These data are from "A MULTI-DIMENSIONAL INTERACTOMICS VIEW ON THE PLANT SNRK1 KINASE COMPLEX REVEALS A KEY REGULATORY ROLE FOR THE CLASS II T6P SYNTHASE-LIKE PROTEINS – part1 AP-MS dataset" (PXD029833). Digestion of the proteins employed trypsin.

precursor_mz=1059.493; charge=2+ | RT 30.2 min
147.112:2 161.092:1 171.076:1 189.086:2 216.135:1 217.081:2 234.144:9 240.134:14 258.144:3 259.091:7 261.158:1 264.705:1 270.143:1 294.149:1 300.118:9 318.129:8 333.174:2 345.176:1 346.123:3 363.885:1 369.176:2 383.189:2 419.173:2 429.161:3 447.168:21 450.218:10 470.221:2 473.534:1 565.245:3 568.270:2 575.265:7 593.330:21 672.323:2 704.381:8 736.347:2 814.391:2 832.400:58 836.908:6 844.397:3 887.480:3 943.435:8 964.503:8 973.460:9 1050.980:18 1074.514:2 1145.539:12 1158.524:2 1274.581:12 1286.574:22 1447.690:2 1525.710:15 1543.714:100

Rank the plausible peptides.
TSEEKPTAEANQPGLDSESK
Posterior probability: 0.99

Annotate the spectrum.
147.112 = y(1), 161.092 = a(2), 171.076 = b(2)-H2O, 189.086 = b(2), 216.135 = y(2)-H2O, 217.081 = internal SE, 234.144 = y(2), 240.134 = internal EK-H2O, 258.144 = internal EK, 259.091 = internal EE, 270.143 = internal PTA, 300.118 = b(3)-H2O, 318.129 = b(3), 345.176 = y(3)-H2O, 346.123 = internal SEE, 383.189 = internal PGLD, 419.173 = a(4), 429.161 = b(4)-H2O, 447.168 = b(4), 450.218 = y(4), 470.221 = internal PTAEA, 565.245 = y(5), 575.265 = b(5), 672.323 = b(6), 814.391 = y(8)-H2O, 832.400 = y(8), 844.397 = b(8), 943.435 = y(9)-NH3, 1050.980 = precursor-NH3^2, 1145.539 = y(11), 1158.524 = b(11), 1274.581 = y(12), 1286.574 = b(12), 1525.710 = y(15)-H2O, 1543.714 = y(15)

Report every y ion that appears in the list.
y1, y2, y4, y5, y8, y11, y12 and y15.

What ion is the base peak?
At m/z 1543.714: y(15), corresponding to the last 15 residues (PTAEANQPGLDSESK), charge 1+.